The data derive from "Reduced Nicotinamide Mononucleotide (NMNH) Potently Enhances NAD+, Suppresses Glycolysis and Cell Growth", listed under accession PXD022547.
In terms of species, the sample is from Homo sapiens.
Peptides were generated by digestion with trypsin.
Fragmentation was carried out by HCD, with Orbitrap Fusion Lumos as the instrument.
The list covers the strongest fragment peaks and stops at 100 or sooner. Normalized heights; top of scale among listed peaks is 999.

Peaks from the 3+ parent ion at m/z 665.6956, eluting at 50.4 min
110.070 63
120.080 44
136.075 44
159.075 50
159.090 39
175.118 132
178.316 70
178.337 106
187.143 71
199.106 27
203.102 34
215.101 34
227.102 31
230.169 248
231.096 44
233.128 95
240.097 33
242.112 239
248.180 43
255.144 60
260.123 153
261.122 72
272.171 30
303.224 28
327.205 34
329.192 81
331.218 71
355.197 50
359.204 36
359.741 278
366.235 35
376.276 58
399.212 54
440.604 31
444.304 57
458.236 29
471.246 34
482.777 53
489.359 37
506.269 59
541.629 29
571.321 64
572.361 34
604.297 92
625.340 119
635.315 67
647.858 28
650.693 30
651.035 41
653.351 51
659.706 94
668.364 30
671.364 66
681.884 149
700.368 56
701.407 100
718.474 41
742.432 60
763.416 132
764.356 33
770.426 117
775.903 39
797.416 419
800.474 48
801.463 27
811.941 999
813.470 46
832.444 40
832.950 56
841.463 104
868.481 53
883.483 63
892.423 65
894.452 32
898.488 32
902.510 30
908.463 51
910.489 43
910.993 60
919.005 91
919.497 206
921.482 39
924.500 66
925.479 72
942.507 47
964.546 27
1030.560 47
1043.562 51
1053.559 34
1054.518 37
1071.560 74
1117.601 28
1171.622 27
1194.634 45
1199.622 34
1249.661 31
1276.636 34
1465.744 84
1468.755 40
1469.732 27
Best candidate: SATLPYIK(tmt)QEEFSPR (confident, 99%)
Modifications: a TMT 6/10/11-plex tag on K8; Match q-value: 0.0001; Protein's organism: Homo sapiens; Observed mass: 1994.065 Da; Residues the ladder does not order: S1-A2
Interpreted peaks:
  120.08 imm F
  136.08 imm Y
  159.08 b2
  175.12 y1
  230.17 tag ion
  242.11 b3-18
  255.14 y2-17
  260.12 b3
  272.17 y2
  355.20 b4-18
  359.20 y3
  506.27 y4
  625.34 y8(2+)
  635.32 y5
  681.88 y9(2+)
  763.42 y10(2+)
  764.36 y6
  811.94 y11(2+)
  868.48 y12(2+)
  892.42 y7
  910.49 y13-17(2+)
  910.99 b14(2+)
  919.01 y13(2+)
  1249.66 y8